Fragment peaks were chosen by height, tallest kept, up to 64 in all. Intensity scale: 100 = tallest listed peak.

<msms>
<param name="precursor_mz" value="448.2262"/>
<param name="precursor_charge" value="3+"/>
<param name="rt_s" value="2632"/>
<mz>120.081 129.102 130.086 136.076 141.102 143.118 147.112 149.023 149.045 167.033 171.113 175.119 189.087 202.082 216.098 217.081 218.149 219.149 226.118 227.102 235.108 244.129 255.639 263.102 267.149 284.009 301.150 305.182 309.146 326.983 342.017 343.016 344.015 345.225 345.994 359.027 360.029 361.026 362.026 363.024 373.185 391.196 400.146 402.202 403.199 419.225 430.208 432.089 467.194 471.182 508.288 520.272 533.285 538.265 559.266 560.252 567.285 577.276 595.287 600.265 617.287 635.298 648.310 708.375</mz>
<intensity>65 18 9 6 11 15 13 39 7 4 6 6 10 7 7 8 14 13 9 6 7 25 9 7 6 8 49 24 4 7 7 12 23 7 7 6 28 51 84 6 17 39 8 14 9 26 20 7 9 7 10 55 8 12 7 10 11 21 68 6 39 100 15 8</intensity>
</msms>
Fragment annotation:
m/z 147.11: y1
m/z 218.15: y2
m/z 305.18: y3
m/z 419.23: y4
m/z 520.27: y5
m/z 635.30: y6
m/z 244.13: b2
m/z 391.20: b3
m/z 538.27: b4
m/z 595.29: b5
m/z 708.38: b6
m/z 129.10: y1-H2O
m/z 130.09: y1-NH3
m/z 617.29: y6-H2O
m/z 309.15: y6-H2O^2
m/z 226.12: b2-H2O
m/z 227.10: b2-NH3
m/z 373.19: b3-H2O
m/z 577.28: b5-H2O
m/z 143.12: GL-CO internal
m/z 171.11: GL internal
m/z 189.09: DT-CO internal
m/z 202.08: NS internal
m/z 216.10: TN internal
m/z 217.08: DT internal
m/z 235.11: DF-CO internal
m/z 263.10: DF internal
m/z 467.19: DFFG internal
m/z 120.08: immonium F
Call: KDFFGLDTNSAK
ID confidence: almost certain
Runners-up: nothing close
Molecular formula: C60H91N15O20; Calculated mass: 1341.6565 Da; Precursor error: +0.2 ppm; Intensity explained: 55%; From protein: FMR1-interacting protein NUFIP1 (NUFIP1, Q9UHK0); Taxon: Homo sapiens; Residues whose order the peaks leave open: K1-D2

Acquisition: The sample analysed here came from Homo sapiens. Protein cleavage by trypsin. Fragmentation was carried out by HCD.